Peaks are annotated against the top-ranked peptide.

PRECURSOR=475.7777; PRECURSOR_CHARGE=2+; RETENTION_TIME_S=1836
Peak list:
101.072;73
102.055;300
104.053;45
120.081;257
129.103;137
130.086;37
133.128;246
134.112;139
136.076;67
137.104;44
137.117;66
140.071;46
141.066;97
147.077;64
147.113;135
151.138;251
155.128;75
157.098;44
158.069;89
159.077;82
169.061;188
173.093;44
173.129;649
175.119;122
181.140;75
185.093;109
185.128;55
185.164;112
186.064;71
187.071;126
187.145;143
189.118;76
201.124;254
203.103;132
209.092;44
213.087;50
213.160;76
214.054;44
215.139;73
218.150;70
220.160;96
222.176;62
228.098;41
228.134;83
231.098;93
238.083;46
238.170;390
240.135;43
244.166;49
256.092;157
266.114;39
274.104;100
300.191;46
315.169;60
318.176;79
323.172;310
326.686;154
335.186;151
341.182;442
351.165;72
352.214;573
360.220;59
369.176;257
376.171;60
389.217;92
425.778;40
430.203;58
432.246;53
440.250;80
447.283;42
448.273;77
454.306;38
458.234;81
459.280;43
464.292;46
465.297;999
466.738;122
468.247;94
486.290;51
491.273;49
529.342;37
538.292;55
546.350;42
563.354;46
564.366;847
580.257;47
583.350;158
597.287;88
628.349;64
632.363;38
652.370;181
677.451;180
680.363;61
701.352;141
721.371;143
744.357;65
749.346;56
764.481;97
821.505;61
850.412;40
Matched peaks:
y1+	151.138
y2+	238.170
y3+	352.214
y4+	465.297
y5+	564.366
y6+	677.451
y7+	764.481
y8+	821.505
b2+	187.071
b3+	274.104
y1-H2O+	133.128
y1-NH3+	134.112
y2-H2O+	220.160
y3-NH3+	335.186
y4-H2O+	447.283
y4-NH3+	448.273
y5-H2O+	546.350
b2-H2O+	169.061
b3-H2O+	256.092
b4-H2O+	369.176
b5-H2O+	468.247
a1+	102.055
a2+	159.077
internal SL-CO	173.129
internal LV-CO	185.164
internal SL	201.124
internal LV	213.160
internal IN	228.134
internal SLV	300.191
internal INS	315.169
Shortlist:
1. EGSLVINSK[Label:2H(4)] [99%]
Mods: a SILAC label on K9
Elemental formula: C40H67[2H]4N11O15
Monoisotopic mass: 949.5382 Da
Precursor error: +2.8 ppm
Matched intensity: 53%
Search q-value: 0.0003
Protein's organism: Homo sapiens

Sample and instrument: The biological source of the sample is Homo sapiens. The sample: strain: HAP1; material: cells; dose: 5 µM; time: 4 hours; extract: diGly (ubiquitin remnant) peptide enrichment. The peptides result from digestion with trypsin. MS/MS on Q Exactive Plus, fragmentation by HCD.